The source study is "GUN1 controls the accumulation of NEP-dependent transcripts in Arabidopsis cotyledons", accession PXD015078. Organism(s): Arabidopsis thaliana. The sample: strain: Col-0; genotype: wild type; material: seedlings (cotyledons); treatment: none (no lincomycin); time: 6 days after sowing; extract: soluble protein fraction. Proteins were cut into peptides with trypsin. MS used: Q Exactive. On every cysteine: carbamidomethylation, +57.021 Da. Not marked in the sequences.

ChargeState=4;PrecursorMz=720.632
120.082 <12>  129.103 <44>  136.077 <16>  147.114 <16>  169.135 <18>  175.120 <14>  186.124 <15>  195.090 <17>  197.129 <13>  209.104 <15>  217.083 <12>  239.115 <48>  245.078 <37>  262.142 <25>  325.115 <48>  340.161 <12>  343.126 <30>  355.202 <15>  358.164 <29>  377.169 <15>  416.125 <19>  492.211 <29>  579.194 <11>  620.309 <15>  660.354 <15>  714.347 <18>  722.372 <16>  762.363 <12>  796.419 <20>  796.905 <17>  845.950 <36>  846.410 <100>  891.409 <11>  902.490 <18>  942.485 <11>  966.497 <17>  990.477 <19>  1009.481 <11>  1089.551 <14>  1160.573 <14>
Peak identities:
y1 +K 147.11
y2 +D 262.14
y3 +N(+0.98) 377.17
y7 762.36
y8 +E 891.41
y9 +V 990.48
y10 +V 1089.55
y11 +A 1160.57
b2 +TH 239.12
b3 +T 340.16
y1-H2O 129.10
immonium Y 136.08
Top candidate: THTYIGKPVVTNATVHAVVESQGLN(+0.98)DK (very likely)
PTMs: deamidation on N25
Chemical formula: C126H203N35O42
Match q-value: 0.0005
Measured neutral mass: 2878.499 Da